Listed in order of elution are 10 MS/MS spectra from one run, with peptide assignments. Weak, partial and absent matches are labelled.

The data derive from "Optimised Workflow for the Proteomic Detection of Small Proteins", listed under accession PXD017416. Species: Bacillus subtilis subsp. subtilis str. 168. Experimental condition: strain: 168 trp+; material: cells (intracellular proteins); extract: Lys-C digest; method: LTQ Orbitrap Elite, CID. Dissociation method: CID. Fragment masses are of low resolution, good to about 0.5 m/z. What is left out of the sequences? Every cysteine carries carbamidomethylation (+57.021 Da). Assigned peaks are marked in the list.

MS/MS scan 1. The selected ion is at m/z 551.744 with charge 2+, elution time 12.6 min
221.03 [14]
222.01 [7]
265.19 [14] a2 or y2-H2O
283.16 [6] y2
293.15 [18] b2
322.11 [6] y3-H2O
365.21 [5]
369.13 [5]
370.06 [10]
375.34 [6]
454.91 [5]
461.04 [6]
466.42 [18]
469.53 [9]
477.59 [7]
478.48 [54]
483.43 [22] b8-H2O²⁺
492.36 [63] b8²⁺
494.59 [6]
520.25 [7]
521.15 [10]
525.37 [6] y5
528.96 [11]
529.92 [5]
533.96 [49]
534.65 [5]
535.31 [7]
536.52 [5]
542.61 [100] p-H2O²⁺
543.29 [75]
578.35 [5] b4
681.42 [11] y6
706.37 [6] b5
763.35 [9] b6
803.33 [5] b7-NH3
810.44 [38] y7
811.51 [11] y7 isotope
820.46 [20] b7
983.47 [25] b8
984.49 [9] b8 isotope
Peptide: YEERQGGYT 99%
PTMs: none; Chemical formula: C47H67N13O18; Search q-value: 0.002; Source protein: Large ribosomal subunit protein bL17 (rplQ, P20277); Taxon: Bacillus subtilis

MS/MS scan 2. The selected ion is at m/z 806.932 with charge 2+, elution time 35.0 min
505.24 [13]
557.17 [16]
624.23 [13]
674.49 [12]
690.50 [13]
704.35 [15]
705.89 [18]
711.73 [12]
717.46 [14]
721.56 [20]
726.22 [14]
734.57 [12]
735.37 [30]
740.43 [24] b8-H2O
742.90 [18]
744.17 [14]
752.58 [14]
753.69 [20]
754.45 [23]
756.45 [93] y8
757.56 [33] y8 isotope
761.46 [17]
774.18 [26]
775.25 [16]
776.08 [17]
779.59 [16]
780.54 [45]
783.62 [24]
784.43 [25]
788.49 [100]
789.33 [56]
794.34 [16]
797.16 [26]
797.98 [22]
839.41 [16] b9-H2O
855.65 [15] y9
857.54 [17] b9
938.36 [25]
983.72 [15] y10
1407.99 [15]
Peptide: TGTGQ[Deamidated]LAQVPGVEVAGK 50% or TGTGQLAQ[Deamidated]VPGVEVAGK 5%
Same sequence; the site is what is uncertain.

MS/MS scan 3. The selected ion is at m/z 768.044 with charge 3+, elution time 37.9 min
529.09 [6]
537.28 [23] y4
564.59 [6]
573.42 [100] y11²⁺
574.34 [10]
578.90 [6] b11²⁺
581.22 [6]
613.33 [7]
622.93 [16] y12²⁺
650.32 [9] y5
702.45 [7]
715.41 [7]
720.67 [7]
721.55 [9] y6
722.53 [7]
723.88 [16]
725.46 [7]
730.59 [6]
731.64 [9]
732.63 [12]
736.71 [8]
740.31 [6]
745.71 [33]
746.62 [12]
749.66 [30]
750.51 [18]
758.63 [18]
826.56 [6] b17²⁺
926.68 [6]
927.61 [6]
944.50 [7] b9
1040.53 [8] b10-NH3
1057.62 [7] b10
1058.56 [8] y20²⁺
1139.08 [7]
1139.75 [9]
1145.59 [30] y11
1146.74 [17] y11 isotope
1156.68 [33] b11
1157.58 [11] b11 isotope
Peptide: ANQNSSNDLLVPGAAQAIDQM[Oxidation]K selected as M+1 90%
PTMs: oxidation on M21; Chemical formula: C94H157N29O36S; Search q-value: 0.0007; Source protein: Small, acid-soluble spore protein B (sspB, P04832); Taxon: Bacillus subtilis

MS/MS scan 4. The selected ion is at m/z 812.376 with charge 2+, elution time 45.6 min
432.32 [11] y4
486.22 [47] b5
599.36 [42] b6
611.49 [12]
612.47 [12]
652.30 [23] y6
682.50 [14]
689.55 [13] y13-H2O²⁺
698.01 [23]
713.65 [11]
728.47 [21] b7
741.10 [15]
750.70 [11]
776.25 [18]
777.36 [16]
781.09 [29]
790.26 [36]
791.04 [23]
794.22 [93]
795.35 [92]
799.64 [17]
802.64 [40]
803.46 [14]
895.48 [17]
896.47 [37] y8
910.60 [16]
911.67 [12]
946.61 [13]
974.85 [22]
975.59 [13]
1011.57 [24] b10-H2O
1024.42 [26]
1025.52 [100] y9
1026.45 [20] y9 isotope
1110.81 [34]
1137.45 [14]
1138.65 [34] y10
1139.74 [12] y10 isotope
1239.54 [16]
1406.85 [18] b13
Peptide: DIADAIEDQ[Deamidated]GYDVAK 98%
PTMs: deamidation on Q9; Chemical formula: C69H106N16O29; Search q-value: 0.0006; Source protein: Copper chaperone CopZ (copZ, O32221); Taxon: Bacillus subtilis

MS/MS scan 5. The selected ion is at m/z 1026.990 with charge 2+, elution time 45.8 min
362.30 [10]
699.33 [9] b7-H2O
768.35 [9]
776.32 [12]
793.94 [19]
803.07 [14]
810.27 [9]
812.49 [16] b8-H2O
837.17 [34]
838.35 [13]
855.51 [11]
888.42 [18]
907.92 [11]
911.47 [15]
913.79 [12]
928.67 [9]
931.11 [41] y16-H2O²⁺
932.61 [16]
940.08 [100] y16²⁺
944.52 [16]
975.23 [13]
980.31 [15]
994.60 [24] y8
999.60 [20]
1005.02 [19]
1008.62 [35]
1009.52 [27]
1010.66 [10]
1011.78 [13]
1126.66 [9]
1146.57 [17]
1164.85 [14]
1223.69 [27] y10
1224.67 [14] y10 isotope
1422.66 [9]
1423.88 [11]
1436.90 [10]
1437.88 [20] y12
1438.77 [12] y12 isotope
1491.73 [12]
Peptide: SSPNTETLTQM[Oxidation]IEEISQ[Deamidated]K 35% or SSPNTETLTQ[Deamidated]M[Oxidation]IEEISQK 25%
Same sequence; the site is what is uncertain.

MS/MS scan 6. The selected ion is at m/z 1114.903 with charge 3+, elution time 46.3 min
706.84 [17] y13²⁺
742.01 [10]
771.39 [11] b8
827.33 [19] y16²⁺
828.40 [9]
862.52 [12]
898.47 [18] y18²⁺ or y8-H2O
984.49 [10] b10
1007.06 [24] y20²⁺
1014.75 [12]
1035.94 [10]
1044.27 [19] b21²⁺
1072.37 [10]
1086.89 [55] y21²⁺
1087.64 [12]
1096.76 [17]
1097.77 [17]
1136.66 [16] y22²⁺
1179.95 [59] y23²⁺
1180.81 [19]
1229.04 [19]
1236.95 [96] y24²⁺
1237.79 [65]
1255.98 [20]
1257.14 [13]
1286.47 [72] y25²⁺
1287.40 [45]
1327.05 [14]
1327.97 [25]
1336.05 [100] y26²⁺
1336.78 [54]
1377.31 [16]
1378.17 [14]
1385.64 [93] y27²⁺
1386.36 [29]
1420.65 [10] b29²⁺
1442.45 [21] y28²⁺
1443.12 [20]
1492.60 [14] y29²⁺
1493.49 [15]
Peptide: AEGTTLVVVNSVCGCAAGLARPAATQ[Deamidated]AVLQNDK 30% or AEGTTLVVVNSVCGCAAGLARPAATQAVLQN[Deamidated]DK 30% or AEGTTLVVVNSVCGCAAGLARPAATQAVLQ[Deamidated]NDK 25%
Same sequence; the site is what is uncertain.

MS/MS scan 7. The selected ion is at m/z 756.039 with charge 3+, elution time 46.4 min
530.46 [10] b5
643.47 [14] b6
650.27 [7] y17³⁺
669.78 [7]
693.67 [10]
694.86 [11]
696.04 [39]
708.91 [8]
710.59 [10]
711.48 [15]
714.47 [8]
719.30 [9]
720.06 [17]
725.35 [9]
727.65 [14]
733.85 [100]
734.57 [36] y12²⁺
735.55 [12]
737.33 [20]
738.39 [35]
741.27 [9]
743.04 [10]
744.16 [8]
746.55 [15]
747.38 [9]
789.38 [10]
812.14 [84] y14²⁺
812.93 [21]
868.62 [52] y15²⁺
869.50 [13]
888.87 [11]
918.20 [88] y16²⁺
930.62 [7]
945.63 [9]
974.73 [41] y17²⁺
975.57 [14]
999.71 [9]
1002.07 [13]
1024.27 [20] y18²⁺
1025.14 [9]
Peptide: FAVIVLPGSNCDIDM[Oxidation]YHAVK selected as M+1 45% or FAVIVLPGSN[Deamidated]CDIDM[Oxidation]YHAVK 40%
The extra dalton could be deamidation or an isotope peak.
Source protein: Phosphoribosylformylglycinamidine synthase subunit PurQ (purQ, P12041); Taxon: Bacillus subtilis

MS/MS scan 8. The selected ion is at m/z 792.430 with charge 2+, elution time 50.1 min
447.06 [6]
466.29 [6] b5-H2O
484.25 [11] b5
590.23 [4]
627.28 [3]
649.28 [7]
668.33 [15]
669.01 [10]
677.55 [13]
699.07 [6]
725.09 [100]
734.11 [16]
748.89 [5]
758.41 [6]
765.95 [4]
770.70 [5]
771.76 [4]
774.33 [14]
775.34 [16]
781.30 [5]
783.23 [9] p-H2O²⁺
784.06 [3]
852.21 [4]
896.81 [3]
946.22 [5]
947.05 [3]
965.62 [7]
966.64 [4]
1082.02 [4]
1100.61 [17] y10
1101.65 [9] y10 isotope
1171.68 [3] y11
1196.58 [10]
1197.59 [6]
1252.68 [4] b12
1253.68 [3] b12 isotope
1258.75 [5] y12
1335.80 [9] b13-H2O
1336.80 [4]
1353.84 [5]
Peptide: VIISAPANEEDITIV 90%
PTMs: none; Chemical formula: C70H118N16O25; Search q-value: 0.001; Source protein: Glyceraldehyde-3-phosphate dehydrogenase 1 (gapA, P09124); Taxon: Bacillus subtilis

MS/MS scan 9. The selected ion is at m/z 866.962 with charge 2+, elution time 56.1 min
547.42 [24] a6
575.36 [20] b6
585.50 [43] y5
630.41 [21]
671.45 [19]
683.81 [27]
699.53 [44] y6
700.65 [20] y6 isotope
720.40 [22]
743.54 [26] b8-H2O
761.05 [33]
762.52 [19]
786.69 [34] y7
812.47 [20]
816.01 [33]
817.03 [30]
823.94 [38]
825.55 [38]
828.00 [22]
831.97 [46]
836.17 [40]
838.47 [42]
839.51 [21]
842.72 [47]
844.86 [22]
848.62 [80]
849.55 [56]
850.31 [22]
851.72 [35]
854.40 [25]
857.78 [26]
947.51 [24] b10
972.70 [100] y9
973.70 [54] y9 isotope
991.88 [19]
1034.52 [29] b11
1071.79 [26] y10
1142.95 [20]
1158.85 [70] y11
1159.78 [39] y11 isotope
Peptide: N[Deamidated]GAAFISVVSSNPDLLK 55%

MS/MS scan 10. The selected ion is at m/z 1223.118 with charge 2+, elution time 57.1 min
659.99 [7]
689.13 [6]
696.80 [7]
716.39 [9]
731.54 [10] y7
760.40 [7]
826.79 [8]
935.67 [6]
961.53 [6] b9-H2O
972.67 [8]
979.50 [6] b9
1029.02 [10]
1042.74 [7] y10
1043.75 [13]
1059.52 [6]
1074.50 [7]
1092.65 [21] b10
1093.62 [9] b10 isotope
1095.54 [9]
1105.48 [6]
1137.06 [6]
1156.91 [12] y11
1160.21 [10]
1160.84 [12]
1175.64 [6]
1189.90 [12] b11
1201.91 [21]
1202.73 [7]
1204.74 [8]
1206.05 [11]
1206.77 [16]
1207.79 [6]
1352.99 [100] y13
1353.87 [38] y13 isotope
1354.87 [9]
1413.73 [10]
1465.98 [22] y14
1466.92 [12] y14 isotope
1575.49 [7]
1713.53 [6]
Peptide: AMQDAGYEIIPVNPTIDEALGVK selected as M+1 75%